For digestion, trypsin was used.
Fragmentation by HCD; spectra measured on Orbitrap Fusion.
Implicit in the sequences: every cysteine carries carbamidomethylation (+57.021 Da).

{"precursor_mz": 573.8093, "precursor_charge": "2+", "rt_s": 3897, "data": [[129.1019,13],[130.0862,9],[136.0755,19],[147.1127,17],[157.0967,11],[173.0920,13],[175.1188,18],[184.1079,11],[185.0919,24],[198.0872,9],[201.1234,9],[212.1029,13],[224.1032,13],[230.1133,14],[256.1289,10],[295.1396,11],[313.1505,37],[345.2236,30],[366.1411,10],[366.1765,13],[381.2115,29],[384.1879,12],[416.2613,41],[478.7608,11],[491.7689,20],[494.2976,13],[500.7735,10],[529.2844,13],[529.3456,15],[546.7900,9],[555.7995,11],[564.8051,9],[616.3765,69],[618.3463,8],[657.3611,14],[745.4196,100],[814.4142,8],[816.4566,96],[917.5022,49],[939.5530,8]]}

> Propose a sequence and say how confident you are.
AGTTAESLAGLR
P(correct): 99%

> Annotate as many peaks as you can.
{"int(TA)": 173.0920, "y1": 175.1188, "int(SL)": 201.1234, "b3-H2O": 212.1029, "b3": 230.1133, "b4-H2O": 313.1505, "y3": 345.2236, "b5-H2O": 384.1879, "y4": 416.2613, "y10-H2O^2": 500.7735, "y11-H2O^2": 529.2844, "y5": 529.3456, "parent-H2O^2": 564.8051, "y6": 616.3765, "y7": 745.4196, "y8": 816.4566, "y9": 917.5022}

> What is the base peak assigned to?
mz=745.4196; ion=y7; description=the last 7 residues (ESLAGLR), charge 1+

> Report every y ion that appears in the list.
y1, y3, y4, y5, y6, y7, y8 and y9.

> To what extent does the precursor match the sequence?
The expected m/z is 573.8093, making the error 0.0 ppm.

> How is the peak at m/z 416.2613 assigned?
mz=416.2613; ion=y4; description=the last 4 residues (AGLR), charge 1+